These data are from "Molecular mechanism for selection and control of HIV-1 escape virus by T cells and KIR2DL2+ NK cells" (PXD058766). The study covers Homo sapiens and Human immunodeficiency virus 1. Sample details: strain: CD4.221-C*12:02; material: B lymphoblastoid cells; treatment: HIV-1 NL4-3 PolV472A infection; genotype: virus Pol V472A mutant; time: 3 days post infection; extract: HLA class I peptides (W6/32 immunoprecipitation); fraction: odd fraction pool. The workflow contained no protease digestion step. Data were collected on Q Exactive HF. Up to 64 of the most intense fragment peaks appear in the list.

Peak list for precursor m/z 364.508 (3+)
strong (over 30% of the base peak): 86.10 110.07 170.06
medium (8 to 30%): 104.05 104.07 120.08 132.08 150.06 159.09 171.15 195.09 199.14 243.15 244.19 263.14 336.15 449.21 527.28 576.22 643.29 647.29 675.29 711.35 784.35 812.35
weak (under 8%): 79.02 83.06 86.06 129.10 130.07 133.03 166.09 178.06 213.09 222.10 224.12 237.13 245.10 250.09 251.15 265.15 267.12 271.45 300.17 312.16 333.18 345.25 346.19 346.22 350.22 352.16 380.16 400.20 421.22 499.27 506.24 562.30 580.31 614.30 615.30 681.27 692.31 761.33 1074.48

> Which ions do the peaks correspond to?
86.10 [imm. L/I], 110.07 [imm. H], 449.21 [internal HPDV], 150.06 [y1], 711.35 [y6], 104.05 [imm. M], 159.09 [imm. W], 263.14 [y2], 562.30 [internal PDVHI], 352.16 [internal DVH], 499.27 [y4], 614.30 [y5], 400.20 [y3], 350.22 [internal VHI], 312.16 [internal PDV], 692.31 [b6]

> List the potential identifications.
WGHPDVHIM
Confidence in the match: 0.99

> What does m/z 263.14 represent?
Ion y2 is the peak at m/z 263.14: the last 2 residues (IM), charge 1+.

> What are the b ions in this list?
b6.